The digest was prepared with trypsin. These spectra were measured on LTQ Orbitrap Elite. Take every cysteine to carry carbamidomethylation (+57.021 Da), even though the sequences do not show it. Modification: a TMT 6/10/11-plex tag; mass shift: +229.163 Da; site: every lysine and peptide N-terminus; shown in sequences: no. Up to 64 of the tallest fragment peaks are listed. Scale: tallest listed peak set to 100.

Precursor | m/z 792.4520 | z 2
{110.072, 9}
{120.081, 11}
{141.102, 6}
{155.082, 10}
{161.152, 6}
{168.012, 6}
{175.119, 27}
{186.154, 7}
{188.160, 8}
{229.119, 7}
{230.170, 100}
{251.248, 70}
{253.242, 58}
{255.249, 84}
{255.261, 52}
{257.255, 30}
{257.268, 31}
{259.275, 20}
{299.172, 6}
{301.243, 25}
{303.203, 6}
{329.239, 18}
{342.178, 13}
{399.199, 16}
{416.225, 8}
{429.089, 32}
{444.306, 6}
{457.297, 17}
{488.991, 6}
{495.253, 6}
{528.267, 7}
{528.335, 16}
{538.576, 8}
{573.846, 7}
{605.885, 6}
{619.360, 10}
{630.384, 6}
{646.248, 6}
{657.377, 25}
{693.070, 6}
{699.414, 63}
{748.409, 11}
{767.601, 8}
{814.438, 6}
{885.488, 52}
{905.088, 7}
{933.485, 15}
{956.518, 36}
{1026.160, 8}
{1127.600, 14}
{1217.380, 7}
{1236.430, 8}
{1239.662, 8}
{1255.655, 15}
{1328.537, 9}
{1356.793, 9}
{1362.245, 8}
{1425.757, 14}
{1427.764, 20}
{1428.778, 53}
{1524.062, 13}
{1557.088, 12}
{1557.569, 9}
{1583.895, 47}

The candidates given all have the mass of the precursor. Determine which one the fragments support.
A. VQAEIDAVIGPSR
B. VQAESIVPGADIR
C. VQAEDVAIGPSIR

Candidate A, VQAEIDAVIGPSR. Matched b and y ions: 12 for A, 7 for B and 7 for C.

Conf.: 99%
Fragment matches: 175.119 -> y1; 230.170 -> tag ion; 301.243 -> a1; 329.239 -> b1; 342.178 -> y3-NH3; 399.199 -> y4-NH3; 416.225 -> y4; 457.297 -> b2; 528.335 -> b3; 657.377 -> b4; 699.414 -> y7; 814.438 -> y8; 885.488 -> b6; 956.518 -> b7; 1127.600 -> y11; 1255.655 -> y12; 1583.895 -> prec